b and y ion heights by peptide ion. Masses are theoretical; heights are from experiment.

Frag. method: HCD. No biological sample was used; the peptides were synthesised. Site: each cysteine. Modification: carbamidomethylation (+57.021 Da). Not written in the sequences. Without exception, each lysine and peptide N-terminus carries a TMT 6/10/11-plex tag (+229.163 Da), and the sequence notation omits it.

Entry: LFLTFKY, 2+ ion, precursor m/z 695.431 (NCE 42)
1) 343.254 [86] b1
2) 490.323 [100] b2
3) 539.339 [29] y2
4) 603.407 [43] b3
5) 604.894 [5] b6++
6) 686.407 [29] y3
7) 704.454 [30] b4
8) 787.455 [34] y4
9) 851.523 [6] b5
10) 900.539 [27] y5
11) 1047.608 [17] y6

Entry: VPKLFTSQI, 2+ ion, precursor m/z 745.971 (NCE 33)
1) 260.160 [3] y2
2) 329.239 [100] b1
3) 347.193 [2] y3
4) 448.240 [1] y4
5) 448.820 [12] b4++
6) 522.354 [23] b5++
7) 572.878 [25] b6++
8) 581.855 [6] y8++
9) 616.394 [24] b7++
10) 680.424 [53] b8++
11) 783.549 [2] b3
12) 896.633 [2] b4
13) 1043.702 [2] b5
14) 1065.651 [1] y7
15) 1144.749 [3] b6
16) 1162.703 [50] y8
17) 1231.781 [1] b7

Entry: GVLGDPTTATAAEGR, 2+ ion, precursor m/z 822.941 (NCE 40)
1) 175.119 [4] y1
2) 232.140 [24] y2
3) 287.192 [86] b1
4) 361.183 [1] y3
5) 386.260 [78] b2
6) 432.220 [6] y4
7) 499.344 [27] b3
8) 503.257 [6] y5
9) 556.366 [15] b4
10) 604.305 [5] y6
11) 671.393 [100] b5
12) 675.342 [5] y7
13) 776.390 [3] y8
14) 869.493 [4] b7
15) 877.437 [2] y9
16) 970.541 [1] b8
17) 974.490 [54] y10
18) 1146.539 [1] y12

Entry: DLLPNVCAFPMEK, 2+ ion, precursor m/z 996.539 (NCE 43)
1) 345.197 [100] b1
2) 376.276 [20] y1
3) 458.281 [71] b2
4) 505.318 [10] y2
5) 571.365 [35] b3
6) 636.359 [4] y3
7) 668.418 [1] b4
8) 733.412 [35] y4
9) 782.461 [7] b5
10) 880.480 [6] y5
11) 881.529 [3] b6
12) 951.517 [2] y6
13) 1041.560 [2] b7
14) 1111.548 [2] y7
15) 1421.712 [1] y10

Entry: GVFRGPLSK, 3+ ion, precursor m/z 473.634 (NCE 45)
1) 287.192 [43] b1
2) 337.226 [2] y4++
3) 345.218 [19] b4++
4) 373.729 [3] b5++
5) 376.276 [44] y1
6) 386.260 [94] b2
7) 422.256 [3] b6++
8) 443.787 [3] y6++
9) 463.308 [100] y2
10) 478.798 [4] b7++
11) 517.321 [7] y7++
12) 522.314 [5] b8++
13) 533.328 [37] b3
14) 566.856 [2] y8++
15) 576.392 [35] y3
16) 673.445 [25] y4
17) 689.430 [2] b4
18) 956.588 [1] b7
19) 1043.620 [2] b8